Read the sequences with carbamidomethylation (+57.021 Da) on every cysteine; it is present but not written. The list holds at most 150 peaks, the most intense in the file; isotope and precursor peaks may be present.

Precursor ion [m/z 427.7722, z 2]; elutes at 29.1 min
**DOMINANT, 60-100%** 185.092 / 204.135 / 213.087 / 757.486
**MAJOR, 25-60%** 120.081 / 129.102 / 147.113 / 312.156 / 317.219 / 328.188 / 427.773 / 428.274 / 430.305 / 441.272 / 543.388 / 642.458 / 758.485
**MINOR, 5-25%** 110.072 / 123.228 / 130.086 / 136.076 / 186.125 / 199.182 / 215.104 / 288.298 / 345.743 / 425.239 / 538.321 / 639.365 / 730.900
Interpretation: PDVILLGK
Estimated confidence: near certain, 99%
PTMs: none | Formula: C40H71N9O11 | Calculated monoisotopic mass: 853.5273 Da | Explained intensity: 85% | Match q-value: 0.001
Fragment matches: 129.102 y1-H2O, 130.086 y1-NH3, 147.113 y1, 185.092 a2, 186.125 y2-H2O, 204.135 y2, 213.087 b2, 215.104 internal DV, 312.156 b3, 317.219 y3, 328.188 internal DVI, 425.239 b4, 427.773 precursor²⁺, 428.274 precursor²⁺ isotope, 430.305 y4, 441.272 internal DVIL, 538.321 b5, 543.388 y5, 642.458 y6, 757.486 y7, 758.485 y7 isotope

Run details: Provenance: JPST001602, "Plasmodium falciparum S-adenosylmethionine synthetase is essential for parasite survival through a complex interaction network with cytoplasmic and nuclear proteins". The digesting enzyme was trypsin. Fragmentation method: HCD.